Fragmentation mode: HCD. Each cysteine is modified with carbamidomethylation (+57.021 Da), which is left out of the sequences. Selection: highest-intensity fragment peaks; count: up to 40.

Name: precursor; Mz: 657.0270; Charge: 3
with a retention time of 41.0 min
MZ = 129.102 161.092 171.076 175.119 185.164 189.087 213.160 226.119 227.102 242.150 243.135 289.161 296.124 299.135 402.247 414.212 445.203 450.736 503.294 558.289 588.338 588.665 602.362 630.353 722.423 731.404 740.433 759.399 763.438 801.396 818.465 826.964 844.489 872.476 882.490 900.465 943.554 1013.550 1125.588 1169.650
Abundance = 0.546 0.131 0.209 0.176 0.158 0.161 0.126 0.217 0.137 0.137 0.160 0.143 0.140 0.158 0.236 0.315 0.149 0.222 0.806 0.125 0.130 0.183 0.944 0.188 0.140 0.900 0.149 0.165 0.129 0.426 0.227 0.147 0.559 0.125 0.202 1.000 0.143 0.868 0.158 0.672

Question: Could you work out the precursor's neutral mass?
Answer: (m/z − 1.00728) × 3 = 1968.059 Da.

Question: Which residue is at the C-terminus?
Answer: Arginine (R).

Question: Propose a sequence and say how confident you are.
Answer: STQQLNKPEVLEVTLNR
Est. probability: 99%

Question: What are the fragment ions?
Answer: 175.119 -> y1, 289.161 -> y2, 402.247 -> y3, 503.294 -> y4, 602.362 -> y5, 731.404 -> y6, 844.489 -> y7, 943.554 -> y8, 1169.650 -> y10, 826.964 -> y14(2+), 189.087 -> b2, 445.203 -> b4, 558.289 -> b5, 1125.588 -> b10, 818.465 -> y14-17(2+), 882.490 -> y15-17(2+), 171.076 -> b2-18, 299.135 -> b3-18, 161.092 -> a2, 185.164 -> internal-VL-28, 213.160 -> internal-VL, 227.102 -> internal-PE, 242.150 -> internal-QL, 243.135 -> internal-LE

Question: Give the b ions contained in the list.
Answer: b2, b4, b5 and b10.